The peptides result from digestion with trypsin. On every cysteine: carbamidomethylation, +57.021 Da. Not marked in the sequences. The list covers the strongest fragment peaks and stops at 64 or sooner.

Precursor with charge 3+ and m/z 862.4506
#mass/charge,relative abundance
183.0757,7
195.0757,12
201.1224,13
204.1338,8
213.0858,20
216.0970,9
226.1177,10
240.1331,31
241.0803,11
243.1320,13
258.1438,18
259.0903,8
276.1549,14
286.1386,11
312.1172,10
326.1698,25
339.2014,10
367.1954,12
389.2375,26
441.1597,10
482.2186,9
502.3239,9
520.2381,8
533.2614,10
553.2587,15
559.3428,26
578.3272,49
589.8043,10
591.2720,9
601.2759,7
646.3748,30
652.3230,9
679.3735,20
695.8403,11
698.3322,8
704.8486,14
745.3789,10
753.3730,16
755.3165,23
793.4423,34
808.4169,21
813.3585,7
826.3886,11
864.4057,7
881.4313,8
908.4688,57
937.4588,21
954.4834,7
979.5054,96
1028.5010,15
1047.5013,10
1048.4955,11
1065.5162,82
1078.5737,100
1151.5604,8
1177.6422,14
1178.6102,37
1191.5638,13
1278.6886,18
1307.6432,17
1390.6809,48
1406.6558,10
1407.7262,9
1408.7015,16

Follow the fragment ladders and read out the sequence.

The uncharged mass of the precursor at m/z 862.4506 (3+) is 2584.330 Da.

The y ladder begins at 19.018 (water plus a proton) and is read from the C-terminus:
y2 276.1549: +257.1371 = perhaps E + K, or R + T (order unknown)
y3 389.2375: +113.0826 = L/I
y4 502.3239: +113.0864 = L/I
y5 559.3428: +57.0189 = G
y6 646.3748: +87.0320 = S
y7 793.4423: +147.0675 = F
y8 908.4688: +115.0265 = D
y9 979.5054: +71.0366 = A
y10 1078.5737: +99.0683 = V
y11 1177.6422: +99.0685 = V
y12 1278.6886: +101.0464 = T
y13 1407.7262: +129.0376 = E
Taking the last y ion from MH+ leaves 1177.61 = a gap that this step does not resolve

b-ion series, N-terminus onward, starting at 1.007 (a proton):
b? 240.1331: +239.1258 = a gap that this step does not resolve
b? 578.3272: +338.1941 = a gap that this step does not resolve
b? 679.3735: +101.0463 = T
b? 808.4169: +129.0434 = E
b? 937.4588: +129.0419 = E
b? 1065.5162: +128.0574 = Q
b? 1178.6102: +113.0940 = L/I
b? 1307.6432: +129.0330 = E
b? 1408.7015: +101.0583 = T

From these steps alone: (239.1258 Da)(338.1941 Da)TEEQLETVVADFSGLL(257.1371 Da). L stands for leucine or isoleucine, which have the same mass.

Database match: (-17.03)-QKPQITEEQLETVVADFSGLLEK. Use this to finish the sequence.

- (-17.03)-QK: calculated 239.127, observed 239.1258
- PQI: calculated 338.195, observed 338.1941
- EK: calculated 257.138, observed 257.1371
The peptide's calculated mass is 2584.327 Da.

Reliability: very high
Interpreted peaks: y2 at 276.1549; y3 at 389.2375; y4 at 502.3239; y5 at 559.3428; y6 at 646.3748; y7 at 793.4423; y8 at 908.4688; y9 at 979.5054; y10 at 1078.5737; y11 at 1177.6422; y12 at 1278.6886; y13 at 1407.7262; b2 at 240.1331; b5 at 578.3272; b6 at 679.3735; b7 at 808.4169; b8 at 937.4588; b9 at 1065.5162; b9++ at 533.2614; b10 at 1178.6102; b10++ at 589.8043; b11 at 1307.6432; b12 at 1408.7015; b12++ at 704.8486; y2-H2O at 258.1438; b9-H2O at 1047.5013; b9-NH3 at 1048.4955; b12-H2O at 1390.6809; b12-H2O++ at 695.8403; b13-H2O++ at 745.3789; internal-TV at 201.1224; internal-PQ at 226.1177; internal-EE-H2O at 241.0803; internal-LE at 243.1320; internal-EE at 259.0903; internal-VAD at 286.1386; internal-PQI at 339.2014; internal-PQITEE at 698.3322